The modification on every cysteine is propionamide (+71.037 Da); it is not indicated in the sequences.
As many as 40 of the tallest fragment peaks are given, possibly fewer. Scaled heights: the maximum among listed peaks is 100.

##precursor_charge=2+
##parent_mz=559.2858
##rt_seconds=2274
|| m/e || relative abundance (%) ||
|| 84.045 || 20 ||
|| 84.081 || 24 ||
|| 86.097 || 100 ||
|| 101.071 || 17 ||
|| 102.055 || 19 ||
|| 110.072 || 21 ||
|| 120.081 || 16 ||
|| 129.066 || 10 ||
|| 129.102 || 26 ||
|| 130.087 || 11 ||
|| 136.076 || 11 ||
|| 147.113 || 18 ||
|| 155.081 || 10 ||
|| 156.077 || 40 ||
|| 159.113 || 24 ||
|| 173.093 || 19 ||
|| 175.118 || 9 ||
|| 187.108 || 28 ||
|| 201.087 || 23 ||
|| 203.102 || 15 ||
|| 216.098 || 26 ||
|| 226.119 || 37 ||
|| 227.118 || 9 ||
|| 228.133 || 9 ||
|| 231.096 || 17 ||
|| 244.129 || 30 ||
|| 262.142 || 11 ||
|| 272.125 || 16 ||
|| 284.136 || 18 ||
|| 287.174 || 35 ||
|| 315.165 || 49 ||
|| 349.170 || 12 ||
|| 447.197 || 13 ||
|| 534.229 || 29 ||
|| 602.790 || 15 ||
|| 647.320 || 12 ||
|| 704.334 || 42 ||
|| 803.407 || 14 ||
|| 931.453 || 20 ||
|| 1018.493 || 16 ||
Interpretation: VSGAVGLSYGAH
Match probability: 0.99
Modifications: none
Formula: C49H76N14O16
Calculated monoisotopic mass: 1116.5564 Da
Explained intensity: 65%
Bond coverage: 11 of 11
From protein: Isovaleryl-CoA dehydrogenase, mitochondrial (IVD, Q3SZI8)
Organism: Bos taurus
Neutral mass: 1116.557 Da
Residues whose order the peaks leave open: none
Annotation:
86.097 → L/I immonium
101.071 → GA-CO internal
110.072 → H immonium
129.066 → GA internal
136.076 → Y immonium
156.077 → y1
159.113 → a2
187.108 → b2
216.098 → SGA internal
226.119 → b3-H2O
227.118 → y2
228.133 → GAV internal
244.129 → b3
284.136 → y3
315.165 → b4
447.197 → y4
534.229 → y5
647.320 → y6
704.334 → y7
803.407 → y8
931.453 → y10
1018.493 → y11

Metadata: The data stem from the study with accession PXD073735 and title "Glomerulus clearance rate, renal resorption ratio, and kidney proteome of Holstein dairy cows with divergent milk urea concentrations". Source species: Bos taurus. Recorded for this sample: strain: German Holstein; material: kidney cortex and medulla; medium: total mixed ration, 15% crude protein. The digesting enzyme was trypsin. Instrument used: Q Exactive HF.